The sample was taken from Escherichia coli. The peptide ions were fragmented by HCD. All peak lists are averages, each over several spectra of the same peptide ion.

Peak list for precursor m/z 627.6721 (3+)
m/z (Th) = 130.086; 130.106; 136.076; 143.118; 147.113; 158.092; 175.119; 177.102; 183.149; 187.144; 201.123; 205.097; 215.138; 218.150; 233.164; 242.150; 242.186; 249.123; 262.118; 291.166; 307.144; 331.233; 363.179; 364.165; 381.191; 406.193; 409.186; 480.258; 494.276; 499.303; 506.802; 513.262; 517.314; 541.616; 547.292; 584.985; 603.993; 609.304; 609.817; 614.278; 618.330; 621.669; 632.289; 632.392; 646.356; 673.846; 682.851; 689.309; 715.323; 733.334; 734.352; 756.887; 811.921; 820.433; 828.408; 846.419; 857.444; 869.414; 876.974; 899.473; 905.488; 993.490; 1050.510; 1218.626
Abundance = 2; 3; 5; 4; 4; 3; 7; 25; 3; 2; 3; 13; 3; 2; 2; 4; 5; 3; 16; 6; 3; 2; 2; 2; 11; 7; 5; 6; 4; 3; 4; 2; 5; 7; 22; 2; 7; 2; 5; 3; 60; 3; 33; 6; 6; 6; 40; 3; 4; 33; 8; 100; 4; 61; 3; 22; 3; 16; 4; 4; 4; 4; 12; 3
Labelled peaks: 136.076 -> imm. Y; 158.092 -> y1-NH3; 175.119 -> y1; 242.150 -> b3; 480.258 -> y4; 499.303 -> b5-H2O; 506.802 -> b9^2; 513.262 -> y8^2; 517.314 -> b5; 547.292 -> y13^3; 584.985 -> y14^3; 603.993 -> y15^3; 609.304 -> y5; 609.817 -> y10-NH3^2; 618.330 -> y10^2; 621.669 -> precursor-H2O^3; 646.356 -> b6; 673.846 -> y11-H2O^2; 682.851 -> y11^2; 811.921 -> y13-NH3^2; 820.433 -> y13^2; 869.414 -> y7; 876.974 -> y14^2; 905.488 -> y15^2; 1218.626 -> y10-NH3
Peptide candidates:
#1 AGIKFEPIRPYEFTGR (prob. 99%)
Source protein: Sulfite reductase [NADPH] hemoprotein beta-component (cysI, P17846)
Protein positions: 327-342
Organism: Escherichia coli
Order not shown by the fragments: K4-F5, P7-I8, P10-Y11, F13-G15